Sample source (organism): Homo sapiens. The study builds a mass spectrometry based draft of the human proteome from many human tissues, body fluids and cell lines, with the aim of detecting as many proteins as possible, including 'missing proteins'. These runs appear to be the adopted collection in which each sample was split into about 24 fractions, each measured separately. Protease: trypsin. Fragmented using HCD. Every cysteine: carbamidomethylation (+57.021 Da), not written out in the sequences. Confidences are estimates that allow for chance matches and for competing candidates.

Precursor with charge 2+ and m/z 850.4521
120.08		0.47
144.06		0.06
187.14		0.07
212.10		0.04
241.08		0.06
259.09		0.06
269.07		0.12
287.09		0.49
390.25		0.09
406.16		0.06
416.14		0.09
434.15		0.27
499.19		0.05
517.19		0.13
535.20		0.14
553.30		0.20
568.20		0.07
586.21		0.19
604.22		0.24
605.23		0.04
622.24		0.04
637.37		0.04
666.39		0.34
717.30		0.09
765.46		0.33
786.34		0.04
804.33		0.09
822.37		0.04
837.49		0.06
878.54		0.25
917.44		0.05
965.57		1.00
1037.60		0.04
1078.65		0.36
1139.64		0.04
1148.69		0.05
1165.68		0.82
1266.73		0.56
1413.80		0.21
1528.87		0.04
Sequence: (+42.01)-EDFTSLSLVLYSRK
Reliability: 0.99
PTMs: acetylation on the N-terminus
Elemental formula: C77H122N18O25
Precursor mass error: +4.0 ppm
Intensity explained: 87%
From protein: Vitamin D-binding protein (GC, P02774)
Residues whose order the peaks leave open: E1-D2, S12-K14
Peak labels: 390.25 [y3]; 553.30 [y4]; 666.39 [y5]; 765.46 [y6]; 878.54 [y7]; 965.57 [y8]; 1078.65 [y9]; 1165.68 [y10]; 1266.73 [y11]; 1413.80 [y12]; 287.09 [b2]; 434.15 [b3]; 535.20 [b4]; 269.07 [b2-H2O]; 416.14 [b3-H2O]; 517.19 [b4-H2O]; 604.22 [b5-H2O]; 717.30 [b6-H2O]; 804.33 [b7-H2O]; 144.06 [a1]; 259.09 [a2]; 406.16 [a3]; 120.08 [F immonium]